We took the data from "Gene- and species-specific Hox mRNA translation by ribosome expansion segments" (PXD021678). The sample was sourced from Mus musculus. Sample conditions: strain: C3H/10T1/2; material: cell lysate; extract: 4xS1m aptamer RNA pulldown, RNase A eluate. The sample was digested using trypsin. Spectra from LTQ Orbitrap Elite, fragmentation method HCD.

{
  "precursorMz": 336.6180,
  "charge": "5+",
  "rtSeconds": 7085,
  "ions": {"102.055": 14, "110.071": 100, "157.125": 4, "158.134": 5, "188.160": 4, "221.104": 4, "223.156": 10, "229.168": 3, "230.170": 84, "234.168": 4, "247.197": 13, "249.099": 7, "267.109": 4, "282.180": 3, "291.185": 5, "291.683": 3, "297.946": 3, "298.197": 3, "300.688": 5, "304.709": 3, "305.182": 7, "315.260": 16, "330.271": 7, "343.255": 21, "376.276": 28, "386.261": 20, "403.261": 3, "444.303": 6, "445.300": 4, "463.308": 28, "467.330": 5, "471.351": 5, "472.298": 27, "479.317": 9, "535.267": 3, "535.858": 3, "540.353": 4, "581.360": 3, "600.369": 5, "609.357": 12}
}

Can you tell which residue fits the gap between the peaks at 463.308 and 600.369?
Observed difference: 137.061. Matching residue: histidine (H). Residue mass: 137.059.

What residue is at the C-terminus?
Lysine, symbol K.

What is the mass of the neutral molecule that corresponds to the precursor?
Mass (neutral) 1678.054 Da, computed as (m/z − 1.00728) × 5.

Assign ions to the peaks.
y1 +K[TMT6plex] 376.276; y2 +S 463.308; y3 +H 600.369; y3++ 300.688; y4++ +K[TMT6plex] 479.317; y5++ +I 535.858; y6+++ +H 403.261; b1 +[TMT6plex]-I 343.255; b2 +E 472.298; b3 +H 609.357; b3++ 305.182; b5++ +IK[TMT6plex] 540.353; y2-H2O 445.300; y2-H2O++ 223.156; y3-H2O++ 291.683; a1 315.260; a2 444.303; a3 581.360; internal EH-H2O 249.099; internal EH 267.109; internal IK[TMT6plex] 471.351; Imm-E 102.055; Imm-H 110.071; cleaved tag 230.170

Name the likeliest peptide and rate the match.
[TMT6plex]-IEHIK[TMT6plex]HSK[TMT6plex] [99%]

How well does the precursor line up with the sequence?
A theoretical m/z of 336.6172 puts the error at +2.2 ppm.